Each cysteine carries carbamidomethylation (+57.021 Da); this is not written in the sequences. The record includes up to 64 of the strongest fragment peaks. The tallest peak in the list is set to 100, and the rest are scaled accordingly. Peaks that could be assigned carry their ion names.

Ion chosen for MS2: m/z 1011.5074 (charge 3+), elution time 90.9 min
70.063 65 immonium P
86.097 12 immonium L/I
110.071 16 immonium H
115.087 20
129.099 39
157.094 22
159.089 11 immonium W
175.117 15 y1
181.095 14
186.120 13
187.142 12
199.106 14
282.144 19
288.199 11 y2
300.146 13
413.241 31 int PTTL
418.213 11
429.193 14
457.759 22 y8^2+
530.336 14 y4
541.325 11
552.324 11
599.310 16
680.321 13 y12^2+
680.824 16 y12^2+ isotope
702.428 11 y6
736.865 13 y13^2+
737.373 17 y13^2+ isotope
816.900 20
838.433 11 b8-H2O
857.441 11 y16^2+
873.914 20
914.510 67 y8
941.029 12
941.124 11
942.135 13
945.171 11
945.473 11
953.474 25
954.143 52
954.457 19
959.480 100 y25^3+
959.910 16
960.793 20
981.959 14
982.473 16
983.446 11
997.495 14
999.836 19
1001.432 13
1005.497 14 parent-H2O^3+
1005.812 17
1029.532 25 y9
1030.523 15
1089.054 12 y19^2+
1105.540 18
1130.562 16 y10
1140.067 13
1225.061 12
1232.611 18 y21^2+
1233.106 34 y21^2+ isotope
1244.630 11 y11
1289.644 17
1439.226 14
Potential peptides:
* GVPTTLWTYYHAGILDNTDPDTAAK[+43.0058]IR	about even, 40%

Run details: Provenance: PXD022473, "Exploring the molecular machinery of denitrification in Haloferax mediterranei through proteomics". Sampled organism(s): Haloferax mediterranei ATCC 33500. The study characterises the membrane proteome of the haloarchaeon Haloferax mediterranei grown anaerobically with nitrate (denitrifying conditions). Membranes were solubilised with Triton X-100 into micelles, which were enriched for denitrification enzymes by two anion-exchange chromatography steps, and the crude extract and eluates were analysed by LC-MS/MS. Sample details: strain: R-4 (ATCC 33500); material: membrane fraction (detergent micelles); genotype: wild type; treatment: anaerobic with 50 mM nitrate (denitrifying); time: 6 days anaerobic incubation; medium: 20% salt water with 0.5% yeast extract; extract: Triton X-100 solubilised membrane proteins; method: reversed-phase peptide LC, positive ESI QTOF, Auto MS/MS. Cleavage enzyme: trypsin. Fragmentation was carried out by CID.